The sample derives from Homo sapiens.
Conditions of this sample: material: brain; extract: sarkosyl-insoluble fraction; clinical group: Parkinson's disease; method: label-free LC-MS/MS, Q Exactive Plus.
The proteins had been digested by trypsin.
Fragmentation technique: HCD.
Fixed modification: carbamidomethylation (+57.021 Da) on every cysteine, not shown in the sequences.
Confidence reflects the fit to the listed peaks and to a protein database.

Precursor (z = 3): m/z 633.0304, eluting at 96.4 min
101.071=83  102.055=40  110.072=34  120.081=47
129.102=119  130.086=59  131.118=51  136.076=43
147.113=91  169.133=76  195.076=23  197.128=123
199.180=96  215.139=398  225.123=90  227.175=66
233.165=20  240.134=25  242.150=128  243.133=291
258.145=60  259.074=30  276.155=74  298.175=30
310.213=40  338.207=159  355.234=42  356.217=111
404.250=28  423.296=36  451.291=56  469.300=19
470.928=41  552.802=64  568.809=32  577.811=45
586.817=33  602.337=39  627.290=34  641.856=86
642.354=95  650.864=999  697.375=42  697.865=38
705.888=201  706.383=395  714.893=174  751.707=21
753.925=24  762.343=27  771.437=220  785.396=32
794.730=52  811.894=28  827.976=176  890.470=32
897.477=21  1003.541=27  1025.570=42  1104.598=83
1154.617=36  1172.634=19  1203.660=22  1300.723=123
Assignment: ELLLQPVTISRNEKEK (prob. 99%)
Mass error: +0.7 ppm | Protein match: Actin-related protein 2/3 complex subunit 4 (ARPC4, P59998) | Location: 45-60 | Order taken from the database: E1-L2, T8-I9, S10-E13
What each peak is:
  650.864 y11(2+)
  215.139 a2
  706.383 y12-17(2+)
  243.133 b2
  771.437 y13(2+)
  705.888 y12-18(2+)
  827.976 y14(2+)
  714.893 y12(2+)
  338.207 b3-18
  242.150 int. LQ
  1300.723 y11
  197.128 int. PV
  129.102 y1-18
  356.217 b3
  199.180 int. LL-28
  642.354 y11-17(2+)
  147.113 y1
  225.123 b2-18
  641.856 y11-18(2+)
  1104.598 y9
  101.071 immonium Q
  169.133 int. PV-28
  276.155 y2
  227.175 int. LL
  552.802 y9(2+)
  258.145 y2-18
  130.086 y1-17
  451.291 b4-18
  355.234 int. LLQ
  102.055 a1
  602.337 y10(2+)
  890.470 y7
  298.175 int. PVT
  404.250 y3
  1203.660 y10
  469.300 b4